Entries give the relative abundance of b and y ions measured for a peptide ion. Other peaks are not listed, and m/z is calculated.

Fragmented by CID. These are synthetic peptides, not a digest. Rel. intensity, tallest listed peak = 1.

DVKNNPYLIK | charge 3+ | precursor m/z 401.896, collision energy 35
130.602 [0.04] <y2²⁺>
147.113 [0.08] <y1>
187.144 [0.36] <y3²⁺>
215.103 [0.24] <b2>
260.197 [0.11] <y2>
286.145 [0.09] <b5²⁺>
317.202 [1.00] <y5²⁺>
334.672 [0.09] <b6²⁺>
343.198 [0.04] <b3>
373.281 [0.51] <y3>
374.224 [0.22] <y6²⁺>
416.203 [0.08] <b7²⁺>
431.245 [0.02] <y7²⁺>
457.241 [0.04] <b4>
472.745 [0.15] <b8²⁺>
495.293 [0.75] <y8²⁺>
529.287 [0.14] <b9²⁺>
536.344 [0.20] <y4>
544.827 [0.05] <y9²⁺>
571.283 [0.32] <b5>
633.397 [0.22] <y5>
668.336 [0.01] <b6>
944.484 [0.01] <b8>

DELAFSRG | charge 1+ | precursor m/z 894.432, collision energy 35
358.161 [0.05] <b3>
429.198 [0.04] <b4>
466.241 [0.02] <y4>
537.278 [0.02] <y5>
576.266 [0.02] <b5>
650.362 [0.49] <y6>
779.405 [1.00] <y7>
819.400 [0.13] <b7>

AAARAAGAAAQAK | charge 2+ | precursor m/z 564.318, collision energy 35
214.119 [0.04] <b3>
218.150 [0.25] <y2>
285.161 [0.04] <b7²⁺>
320.680 [0.05] <b8²⁺>
346.208 [0.03] <y3>
356.198 [0.20] <b9²⁺>
370.220 [0.02] <b4>
391.717 [0.18] <b10²⁺>
417.246 [0.18] <y4>
441.257 [0.16] <b5>
455.746 [0.27] <b11²⁺>
457.762 [0.06] <y10²⁺>
488.283 [0.09] <y5>
491.265 [0.23] <b12²⁺>
493.281 [0.17] <y11²⁺>
512.294 [0.14] <b6>
528.799 [0.09] <y12²⁺>
569.315 [0.03] <b7>
616.341 [0.12] <y7>
640.353 [0.18] <b8>
687.378 [0.22] <y8>
711.390 [0.60] <b9>
758.416 [0.02] <y9>
782.427 [0.64] <b10>
910.485 [1.00] <b11>
914.517 [0.03] <y10>
981.522 [0.81] <b12>
985.554 [0.03] <y11>

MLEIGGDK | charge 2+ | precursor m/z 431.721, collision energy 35
245.132 [0.29] <b2>
319.161 [0.02] <y3>
366.200 [0.01] <y7²⁺>
374.174 [0.13] <b3>
376.183 [0.13] <y4>
487.258 [0.04] <b4>
489.267 [0.20] <y5>
601.301 [0.01] <b6>
618.309 [1.00] <y6>
716.328 [0.01] <b7>
731.393 [0.29] <y7>

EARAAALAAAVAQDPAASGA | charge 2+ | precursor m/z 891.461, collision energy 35
305.146 [0.02] <y4>
357.188 [0.01] <b3>
428.225 [0.01] <b4>
473.235 [0.36] <y6>
499.262 [0.04] <b5>
570.299 [0.10] <b6>
588.262 [0.18] <y7>
655.347 [0.02] <b14²⁺>
683.383 [0.18] <b7>
703.873 [0.04] <b15²⁺>
716.321 [0.17] <y8>
739.392 [0.13] <b16²⁺>
754.421 [0.20] <b8>
774.910 [0.18] <b17²⁺>
787.358 [0.82] <y9>
818.426 [0.18] <b18²⁺>
825.458 [0.33] <b9>
826.939 [0.07] <y19²⁺>
846.937 [0.08] <b19²⁺>
896.495 [0.05] <b10>
957.464 [0.14] <y11>
995.563 [1.00] <b11>
1028.501 [0.13] <y12>
1066.600 [0.19] <b12>
1099.538 [0.13] <y13>
1194.659 [0.28] <b13>
1212.622 [0.04] <y14>
1283.659 [0.02] <y15>
1309.686 [0.41] <b14>
1477.776 [0.02] <b16>
1548.813 [0.01] <b17>

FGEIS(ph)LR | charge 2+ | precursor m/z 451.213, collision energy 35
175.119 [0.81] <y1>
205.097 [1.00] <b2>
284.646 [0.08] <y4²⁺>
288.203 [0.40] <y2>
334.140 [0.78] <b3>
349.168 [0.13] <y5²⁺>
377.678 [0.11] <y6²⁺>
447.224 [0.02] <b4>
455.201 [0.01] <y3>
568.285 [0.62] <y4>
614.222 [0.05] <b5>
697.328 [0.34] <y5>
727.306 [0.08] <b6>
754.349 [0.96] <y6>

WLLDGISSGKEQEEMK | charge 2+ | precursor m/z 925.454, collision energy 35
278.153 [0.05] <y2>
300.171 [0.10] <b2>
407.196 [0.05] <y3>
413.255 [0.06] <b3>
489.732 [0.03] <y8²⁺>
528.282 [0.16] <b4>
529.287 [0.05] <b10²⁺>
533.248 [0.04] <y9²⁺>
536.238 [0.07] <y4>
576.764 [0.04] <y10²⁺>
585.303 [0.09] <b5>
593.809 [0.01] <b11²⁺>
633.306 [0.19] <y11²⁺>
661.816 [0.39] <y12²⁺>
664.297 [0.11] <y5>
698.387 [0.14] <b6>
719.330 [0.26] <y13²⁺>
722.359 [0.05] <b13²⁺>
775.872 [0.94] <y14²⁺>
785.419 [0.05] <b7>
786.881 [0.07] <b14²⁺>
793.340 [0.24] <y6>
832.414 [0.14] <y15²⁺>
852.401 [0.15] <b15²⁺>
872.451 [0.10] <b8>
929.473 [0.01] <b9>
978.456 [0.24] <y8>
1057.568 [0.09] <b10>
1065.488 [0.29] <y9>
1152.520 [1.00] <y10>
1186.610 [0.09] <b11>
1265.604 [0.10] <y11>
1314.669 [0.09] <b12>
1322.626 [0.61] <y12>
1437.653 [0.17] <y13>
1443.711 [0.12] <b13>
1550.737 [0.13] <y14>
1572.754 [0.19] <b14>
1703.795 [0.05] <b15>

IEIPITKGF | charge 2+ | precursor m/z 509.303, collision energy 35
166.086 [0.04] <y1>
223.108 [0.02] <y2>
243.134 [0.57] <b2>
331.697 [0.03] <y6²⁺>
351.203 [0.03] <y3>
356.218 [0.39] <b3>
388.239 [0.18] <y7²⁺>
426.763 [0.09] <b8²⁺>
452.250 [0.04] <y4>
453.271 [0.04] <b4>
566.355 [0.03] <b5>
662.387 [1.00] <y6>
667.403 [0.03] <b6>
775.471 [0.28] <y7>
795.497 [0.02] <b7>
852.519 [0.05] <b8>
904.514 [0.01] <y8>

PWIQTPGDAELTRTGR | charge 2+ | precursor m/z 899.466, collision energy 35
284.139 [0.65] <b2>
333.188 [0.13] <y3>
397.223 [0.43] <b3>
452.254 [0.17] <y8²⁺>
489.289 [0.13] <y4>
525.282 [0.48] <b4>
538.278 [0.04] <y10²⁺>
586.805 [0.17] <y11²⁺>
590.337 [0.13] <y5>
626.330 [0.70] <b5>
637.328 [0.26] <y12²⁺>
701.358 [0.13] <y13²⁺>
703.421 [1.00] <y6>
723.382 [0.13] <b6>
733.375 [0.09] <b13²⁺>
757.900 [0.65] <y14²⁺>
780.404 [0.22] <b7>
783.899 [0.13] <b14²⁺>
812.410 [0.13] <b15²⁺>
832.464 [0.22] <y7>
850.939 [0.57] <y15²⁺>
903.501 [0.35] <y8>
966.468 [0.09] <b9>
1018.528 [0.17] <y9>
1095.510 [0.17] <b10>
1172.602 [0.78] <y11>
1273.650 [0.17] <y12>
1401.708 [0.13] <y13>
1465.743 [0.09] <b13>
1623.812 [0.22] <b15>